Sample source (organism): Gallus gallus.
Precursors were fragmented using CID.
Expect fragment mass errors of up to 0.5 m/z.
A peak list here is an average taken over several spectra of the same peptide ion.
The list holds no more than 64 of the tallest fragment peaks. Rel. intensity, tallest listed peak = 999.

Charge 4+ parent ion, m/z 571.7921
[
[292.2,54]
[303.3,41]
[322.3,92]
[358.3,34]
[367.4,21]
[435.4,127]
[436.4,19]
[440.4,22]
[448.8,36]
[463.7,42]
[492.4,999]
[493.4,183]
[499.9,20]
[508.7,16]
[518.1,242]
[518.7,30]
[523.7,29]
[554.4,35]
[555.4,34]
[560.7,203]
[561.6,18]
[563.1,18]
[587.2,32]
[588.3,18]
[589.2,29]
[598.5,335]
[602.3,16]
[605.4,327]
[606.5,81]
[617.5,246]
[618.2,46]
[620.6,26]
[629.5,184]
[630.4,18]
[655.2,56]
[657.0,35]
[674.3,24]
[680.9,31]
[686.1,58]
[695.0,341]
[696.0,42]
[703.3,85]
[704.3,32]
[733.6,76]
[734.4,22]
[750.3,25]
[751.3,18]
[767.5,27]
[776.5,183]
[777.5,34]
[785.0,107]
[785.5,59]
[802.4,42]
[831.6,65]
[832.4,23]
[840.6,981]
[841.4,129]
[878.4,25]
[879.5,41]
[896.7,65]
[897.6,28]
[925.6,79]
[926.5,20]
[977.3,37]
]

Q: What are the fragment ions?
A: 303.3: y5++, 322.3: y2, 435.4: y3, 436.4: y3 13C, 492.4: y4, 493.4: y4 13C, 499.9: b9++, 605.4: y5, 606.5: y5 13C, 629.5: b11++, 695.0: b12++, 733.6: y6, 734.4: y6 13C, 776.5: b13++, 785.5: b7-NH3, 802.4: b7, 840.6: b14++, 896.7: y7, 897.6: y7 13C, 925.6: b16++

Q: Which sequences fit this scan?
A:
* VTEQESKPVQMMYQIGLFR [99%]

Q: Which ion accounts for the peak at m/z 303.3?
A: m/z 303.3 corresponds to y5++, i.e. the last 5 residues (IGLFR), charge 2+.

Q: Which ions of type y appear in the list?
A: y2, y3, y4, y5, y6 and y7.

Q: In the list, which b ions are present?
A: b7, b9, b11, b12, b13, b14 and b16.

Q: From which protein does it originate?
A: Ovalbumin (SERPINB14, P01012), residues 201 to 219.